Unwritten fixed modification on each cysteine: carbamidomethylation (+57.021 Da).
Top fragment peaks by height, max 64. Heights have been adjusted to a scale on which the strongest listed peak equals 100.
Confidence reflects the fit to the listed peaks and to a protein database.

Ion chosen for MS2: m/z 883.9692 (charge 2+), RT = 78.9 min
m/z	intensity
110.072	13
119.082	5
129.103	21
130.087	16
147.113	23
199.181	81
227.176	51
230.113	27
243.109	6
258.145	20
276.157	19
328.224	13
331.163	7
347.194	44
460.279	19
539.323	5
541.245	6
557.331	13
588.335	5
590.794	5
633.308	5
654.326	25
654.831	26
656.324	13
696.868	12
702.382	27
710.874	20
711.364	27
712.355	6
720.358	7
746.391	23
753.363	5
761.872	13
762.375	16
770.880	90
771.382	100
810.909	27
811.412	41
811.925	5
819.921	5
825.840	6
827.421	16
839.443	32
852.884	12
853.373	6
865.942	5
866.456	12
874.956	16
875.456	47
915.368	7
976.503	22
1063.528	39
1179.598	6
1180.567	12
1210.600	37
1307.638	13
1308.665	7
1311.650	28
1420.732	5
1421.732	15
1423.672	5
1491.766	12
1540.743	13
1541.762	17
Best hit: LITQTFSHHNQLAQ[Deamidated]K (prob. 0.90)
Elemental formula: C78H123N23O24
Calculated monoisotopic mass: 1765.9111 Da
Precursor error: +7.2 ppm
Explained intensity: 85%
Observed mass: 1765.924 Da
Peak assignments:
* 110.072 = immonium H
* 129.103 = y(1)-H2O
* 130.087 = y(1)-NH3
* 147.113 = y(1)
* 199.181 = a(2)
* 227.176 = b(2)
* 230.113 = int TQ
* 243.109 = int NQ
* 258.145 = y(2)-H2O
* 276.157 = y(2)
* 328.224 = b(3)
* 331.163 = int TQT
* 347.194 = y(3)
* 460.279 = y(4)
* 539.323 = b(5)-H2O
* 557.331 = b(5)
* 588.335 = y(5)
* 654.326 = b(11)^2+
* 654.831 = b(11)^2+ isotope
* 656.324 = y(11)^2+
* 702.382 = y(6)
* 710.874 = b(12)^2+
* 720.358 = y(12)^2+
* 746.391 = b(13)^2+
* 761.872 = y(13)-H2O^2+
* 762.375 = y(13)-NH3^2+
* 770.880 = y(13)^2+
* 771.382 = y(13)^2+ isotope
* 810.909 = b(14)^2+
* 811.412 = b(14)^2+ isotope
* 827.421 = y(14)^2+
* 839.443 = y(7)
* 874.956 = precursor-H2O^2+
* 875.456 = precursor-NH3^2+
* 976.503 = y(8)
* 1063.528 = y(9)
* 1179.598 = b(10)
* 1210.600 = y(10)
* 1307.638 = b(11)
* 1311.650 = y(11)
* 1420.732 = b(12)
* 1491.766 = b(13)
* 1540.743 = y(13)

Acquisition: Organism(s): Homo sapiens. The sample: material: cells; extract: HLA class I bound peptides (immunoprecipitation); fraction: SCX fraction 3. Method used for fragmentation: HCD.